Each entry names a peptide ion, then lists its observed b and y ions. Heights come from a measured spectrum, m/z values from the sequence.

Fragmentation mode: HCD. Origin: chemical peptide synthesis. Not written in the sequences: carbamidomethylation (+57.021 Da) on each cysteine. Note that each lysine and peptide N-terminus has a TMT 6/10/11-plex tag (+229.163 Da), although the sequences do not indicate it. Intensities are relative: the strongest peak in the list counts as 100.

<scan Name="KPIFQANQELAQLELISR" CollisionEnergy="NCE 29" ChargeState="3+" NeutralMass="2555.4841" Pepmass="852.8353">
<mz>175.119 262.151 294.218 399.286 472.820 488.319 536.850 572.368 587.428 617.362 629.390 693.419 730.446 757.940 814.482 850.001 858.504 914.030 929.541 1042.625 1171.668 1299.727 1413.770</mz>
<int>25 12 12 12 25 25 62 38 25 25 50 50 25 100 50 25 38 12 62 50 50 12 25</int>
<label>"y1" "y2" "b1²⁺" "b3²⁺" "b4²⁺" "y4" "b5²⁺" "b6²⁺" "b1" "y5" "b7²⁺" "b8²⁺" "y6" "b9²⁺" "b10²⁺" "b11²⁺" "y7" "b12²⁺" "y8" "y9" "y10" "y11" "y12"</label>
</scan>

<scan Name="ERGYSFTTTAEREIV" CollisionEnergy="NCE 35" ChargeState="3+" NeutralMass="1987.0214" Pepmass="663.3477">
<mz>118.086 231.170 258.161 286.671 359.213 368.203 411.719 485.253 516.314 535.777 586.301 636.825 645.357 672.343 716.394 736.865 737.365 815.415 817.441 822.431 879.436 918.489 1019.537 1070.547 1166.605 1253.637</mz>
<int>20 34 19 18 10 10 33 41 48 49 46 63 34 56 71 50 55 11 86 16 13 100 55 8 12 11</int>
<label>"y1" "y2" "b2²⁺" "b3²⁺" "b1" "b4²⁺" "b5²⁺" "b6²⁺" "y4" "b7²⁺" "b8²⁺" "b9²⁺" "y5" "b10²⁺" "y6" "b11²⁺" "y13²⁺" "y14²⁺" "y7" "b5" "b13²⁺" "y8" "y9" "b7" "y10" "y11"</label>
</scan>

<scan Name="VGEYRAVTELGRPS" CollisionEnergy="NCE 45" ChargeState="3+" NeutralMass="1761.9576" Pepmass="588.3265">
<mz>203.103 329.239 359.204 386.260 416.225 417.737 453.256 502.790 515.303 529.309 543.307 553.314 617.835 624.838 658.352 674.377 678.366 702.888 717.870 759.400 858.468 929.505 1234.663 1248.670</mz>
<int>100 25 4 25 16 23 4 4 92 36 3 11 31 18 16 8 16 13 5 37 12 18 2 2</int>
<label>"y2" "b1" "y3" "b2" "y4" "b5²⁺" "b6²⁺" "b7²⁺" "b3" "y5" "y10²⁺" "b8²⁺" "b9²⁺" "y11²⁺" "y6" "b10²⁺" "b4" "b11²⁺" "y13²⁺" "y7" "y8" "y9" "b9" "y11"</label>
</scan>

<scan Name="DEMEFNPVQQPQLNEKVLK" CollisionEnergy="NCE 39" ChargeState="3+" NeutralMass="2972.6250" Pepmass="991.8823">
<mz>345.197 376.276 473.347 474.240 489.360 537.868 588.428 594.889 605.280 651.431 715.461 734.323 763.987 828.016 881.391 941.580 945.686 995.434 1074.729 1092.487 1188.772 1191.555 1301.856 1319.614 1447.672 1526.967</mz>
<int>53 48 5 62 28 4 15 4 43 4 2 100 16 1 44 3 6 76 3 7 5 7 4 3 1 9</int>
<label>"b1" "y1" "y4²⁺" "b2" "y2" "y5²⁺" "y3" "y6²⁺" "b3" "y7²⁺" "y8²⁺" "b4" "y9²⁺" "y10²⁺" "b5" "y12²⁺" "y4" "b6" "y5" "b7" "y6" "b8" "y7" "b9" "b10" "y9"</label>
</scan>

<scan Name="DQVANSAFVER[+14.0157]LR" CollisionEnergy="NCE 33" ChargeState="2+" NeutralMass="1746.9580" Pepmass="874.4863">
<mz>175.119 288.203 345.197 458.320 473.256 572.324 587.362 588.828 638.362 643.361 702.391 730.888 757.404 787.430 833.499 904.536 915.473 991.568 1062.542 1105.611 1161.610 1176.648 1290.653 1403.775 1573.854</mz>
<int>13 5 20 12 12 11 2 2 2 8 100 4 6 9 3 3 6 4 5 3 5 4 8 4 6</int>
<label>"y1" "y2" "b1" "y3" "b2" "b3" "y4" "y10²⁺" "y11²⁺" "b4" "y12²⁺" "b11²⁺" "b5" "b12²⁺" "y6" "y7" "b7" "y8" "b8" "y9" "b9" "y10" "b10" "y12" "b12"</label>
</scan>

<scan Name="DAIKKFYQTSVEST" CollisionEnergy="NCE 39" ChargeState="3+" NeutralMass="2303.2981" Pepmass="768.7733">
<mz>120.066 207.098 336.140 345.197 416.234 443.792 529.318 622.421 695.955 777.487 841.516 886.576 892.040 935.556 985.090 1049.611</mz>
<int>100 66 4 99 45 12 28 19 22 22 31 7 16 23 4 4</int>
<label>"y1" "y2" "y3" "b1" "b2" "b4²⁺" "b3" "b5²⁺" "b6²⁺" "b7²⁺" "b8²⁺" "b4" "b9²⁺" "b10²⁺" "b11²⁺" "b12²⁺"</label>
</scan>

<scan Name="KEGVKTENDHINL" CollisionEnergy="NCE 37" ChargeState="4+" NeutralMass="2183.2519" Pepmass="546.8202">
<mz>132.102 246.145 358.739 410.611 444.294 487.308 525.322 563.664 609.351 844.993</mz>
<int>1 3 1 2 1 3 6 100 19 6</int>
<label>"y1" "y2" "b2²⁺" "b5³⁺" "b6³⁺" "b7³⁺" "b8³⁺" "b9³⁺" "b10³⁺" "b9²⁺"</label>
</scan>

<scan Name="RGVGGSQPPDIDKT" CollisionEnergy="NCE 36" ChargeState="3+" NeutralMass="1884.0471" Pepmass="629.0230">
<mz>328.706 372.222 386.271 436.251 459.261 477.323 484.777 507.787 533.304 590.817 592.350 656.404 704.873 705.434 743.436 820.461 871.495 917.514 1014.567 1180.627 1408.738</mz>
<int>1 6 4 74 21 37 21 100 3 32 23 2 9 26 13 18 56 51 19 3 1</int>
<label>"b5²⁺" "b6²⁺" "b1" "b7²⁺" "y6²⁺" "y2" "b8²⁺" "y7²⁺" "b9²⁺" "b10²⁺" "y3" "b5" "b12²⁺" "y4" "b6" "y5" "b7" "y6" "y7" "b10" "b12"</label>
</scan>

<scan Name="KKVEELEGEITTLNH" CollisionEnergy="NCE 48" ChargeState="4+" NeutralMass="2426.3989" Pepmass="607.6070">
<mz>156.077 270.120 294.218 315.567 348.590 383.204 391.604 434.618 472.313 472.847 484.251 515.327 522.381 534.334 577.348 585.299 586.902 651.423 707.965 772.487 800.997 865.519</mz>
<int>100 19 3 3 3 4 16 24 11 6 2 8 4 12 5 1 15 27 8 10 12 8</int>
<label>"y1" "y2" "b1²⁺" "b2³⁺" "b3³⁺" "y3" "b4³⁺" "b5³⁺" "b6³⁺" "b2²⁺" "y4" "b7³⁺" "b3²⁺" "b8³⁺" "b9³⁺" "y5" "b4²⁺" "b5²⁺" "b6²⁺" "b7²⁺" "b8²⁺" "b9²⁺"</label>
</scan>

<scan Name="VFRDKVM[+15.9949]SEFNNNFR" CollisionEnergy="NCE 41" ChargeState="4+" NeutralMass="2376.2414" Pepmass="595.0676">
<mz>175.119 316.708 322.187 329.239 368.903 374.221 436.230 450.937 476.307 522.962 550.273 552.850 571.985 602.384 609.999 648.013 664.316 747.435 783.939 811.385 940.427 1027.459</mz>
<int>100 9 28 39 15 39 28 4 20 22 48 4 9 11 15 9 78 22 17 46 28 17</int>
<label>"y1" "b3²⁺" "y2" "b1" "b5³⁺" "b4²⁺" "y3" "b7³⁺" "b2" "b9³⁺" "y4" "b5²⁺" "b10³⁺" "b6²⁺" "b11³⁺" "b12³⁺" "y5" "b4" "b9²⁺" "y6" "y7" "y8"</label>
</scan>

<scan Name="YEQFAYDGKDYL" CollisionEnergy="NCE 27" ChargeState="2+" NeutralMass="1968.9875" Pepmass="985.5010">
<mz>393.234 522.276 650.335 767.450 780.909 797.403 824.472 838.422 868.440 919.954 939.498 1031.504 1102.562 1146.531 1173.599 1320.667 1448.726 1577.769</mz>
<int>12 17 14 2 11 12 61 100 12 29 8 6 9 48 10 6 5 3</int>
<label>"b1" "b2" "b3" "y4" "b9²⁺" "b4" "y5" "b10²⁺" "b5" "b11²⁺" "y6" "b6" "y7" "b7" "y8" "y9" "y10" "y11"</label>
</scan>

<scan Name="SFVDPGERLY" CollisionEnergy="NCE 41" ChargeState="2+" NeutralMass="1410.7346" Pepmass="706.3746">
<mz>182.081 295.165 317.202 451.266 464.271 563.339 637.330 678.366 734.383 832.440 961.483</mz>
<int>1 2 16 7 19 12 1 66 100 3 2</int>
<label>"y1" "y2" "b1" "y3" "b2" "b3" "y5" "b4" "y6" "b6" "b7"</label>
</scan>

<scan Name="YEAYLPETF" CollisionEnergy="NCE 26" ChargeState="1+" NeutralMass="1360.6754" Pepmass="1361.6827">
<mz>393.234 493.229 522.276 593.313 606.313 756.377 869.461 966.513 1095.556 1196.604</mz>
<int>2 4 7 11 2 43 100 1 8 8</int>
<label>"b1" "y4" "b2" "b3" "y5" "b4" "b5" "b6" "b7" "b8"</label>
</scan>

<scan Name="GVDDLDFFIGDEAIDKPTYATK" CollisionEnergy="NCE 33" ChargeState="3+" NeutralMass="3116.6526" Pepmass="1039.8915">
<mz>287.192 376.276 386.260 477.323 501.287 548.361 616.314 633.895 691.408 711.424 729.398 747.950 783.469 812.472 844.425 847.990 905.504 909.524 934.014 990.556 991.493 1064.091 1105.075 1137.625 1138.562 1195.138 1204.125 1251.646 1266.782 1285.657 1308.667 1309.194 1321.176 1366.707 1371.699 1381.809 1423.694 1494.893 1552.737 1623.774 1736.858 1851.885</mz>
<int>3 8 5 7 21 8 27 100 9 6 5 4 9 4 32 19 3 34 10 6 13 5 17 13 18 4 2 17 5 2 2 6 2 3 2 5 8 1 2 2 1 5</int>
<label>"b1" "y1" "b2" "y2" "b3" "y3" "b4" "y7²⁺" "y8²⁺" "y4" "b5" "y9²⁺" "y10²⁺" "y5" "b6" "y11²⁺" "y12²⁺" "y6" "y13²⁺" "y14²⁺" "b7" "y15²⁺" "b16²⁺" "y16²⁺" "b8" "y17²⁺" "b18²⁺" "b9" "y7" "b19²⁺" "b10" "y19²⁺" "b20²⁺" "y20²⁺" "b21²⁺" "y8" "b11" "y9" "b12" "b13" "b14" "b15"</label>
</scan>